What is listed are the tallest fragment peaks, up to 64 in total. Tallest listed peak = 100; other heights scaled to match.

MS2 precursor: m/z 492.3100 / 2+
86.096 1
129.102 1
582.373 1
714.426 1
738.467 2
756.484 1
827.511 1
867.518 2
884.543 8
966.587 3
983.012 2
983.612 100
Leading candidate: RLAALGRQV, 75% / RAILQRVQ, 10%
More than one peptide fits the precursor and some of the fragments.
Precursor neutral mass: 982.605 Da
Identified fragments for the leading candidate: 86.10 (imm(L/I)) | 582.37 (b6) | 714.43 (y7) | 738.47 (b7) | 827.51 (y8) | 983.61 (precursor)

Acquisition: Taxon: Homo sapiens. Experimental condition: run type: fraction series; strain: SK-N-MC expressing HLA-A*02:01; material: cells; health: Ewing sarcoma; treatment: untreated; extract: HLA class I peptides (bb7.2 immunoprecipitation); fraction: 6. Peptides analyzed as is, no protease digest. Spectra were acquired on Orbitrap Fusion.